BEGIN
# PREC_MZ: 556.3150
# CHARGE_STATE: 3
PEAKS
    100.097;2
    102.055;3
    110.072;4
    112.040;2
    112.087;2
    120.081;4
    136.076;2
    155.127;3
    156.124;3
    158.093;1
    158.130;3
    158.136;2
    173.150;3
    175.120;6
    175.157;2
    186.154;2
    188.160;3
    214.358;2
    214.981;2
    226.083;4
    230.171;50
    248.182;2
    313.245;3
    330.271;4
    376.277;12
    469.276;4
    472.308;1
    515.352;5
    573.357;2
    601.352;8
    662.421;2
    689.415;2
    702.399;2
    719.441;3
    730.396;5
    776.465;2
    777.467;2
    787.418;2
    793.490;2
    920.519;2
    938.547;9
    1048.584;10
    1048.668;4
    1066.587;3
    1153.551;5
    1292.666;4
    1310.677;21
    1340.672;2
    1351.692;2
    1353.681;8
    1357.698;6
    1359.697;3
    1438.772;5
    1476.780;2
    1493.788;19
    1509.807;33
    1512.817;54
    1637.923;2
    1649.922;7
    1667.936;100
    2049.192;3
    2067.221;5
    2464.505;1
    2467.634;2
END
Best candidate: (ac)-SNK(tmt)EGSGGFRK(tmt) (99%)
Modified residues: acetylation on the N-terminus, a TMT 6/10/11-plex tag on K3 and a TMT 6/10/11-plex tag on K11 | Formula: C66[13C]8H121N19[15N]2O22 | Theoretical neutral mass: 1665.9204 Da | Backbone bonds with an ion: 5 of 10 | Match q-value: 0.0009
Matched peaks:
| m/z | ion |
|---|---|
| 376.277 | y1 |
| 793.490 | y5 |
| 469.276 | y7 2+ |
| 1066.587 | y8 |
| 601.352 | b3 |
| 730.396 | b4 |
| 787.418 | b5 |
| 515.352 | y2-NH3 |
| 662.421 | y3-NH3 |
| 719.441 | y4-NH3 |
| 776.465 | y5-NH3 |
| 920.519 | y7-NH3 |
| 1048.584 | y8-H2O |
| 226.083 | b2-H2O |
| 102.055 | a1 |
| 573.357 | a3 |
| 702.399 | a4 |
| 112.087 | Imm-R-NH3 |
| 120.081 | Imm-F |
| 230.171 | cleaved tag |

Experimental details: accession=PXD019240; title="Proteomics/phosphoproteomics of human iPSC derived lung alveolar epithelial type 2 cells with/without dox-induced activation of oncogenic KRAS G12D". The biological source of the sample is Homo sapiens. Experimental condition: strain: iPSC line with NKX2-1 GFP and SFTPC tdTomato reporters; material: iPSC-derived alveolar epithelial type 2 cells; genotype: doxycycline-inducible KRAS G12D in AAVS1; extract: whole proteome; tmt mix: doxycycline vs vehicle. Enzymatic digestion was performed using trypsin. Acquired on Q Exactive HF-X. The peak lists were processed by MaxQuant, which moves fragments of known charge to their 1+ m/z.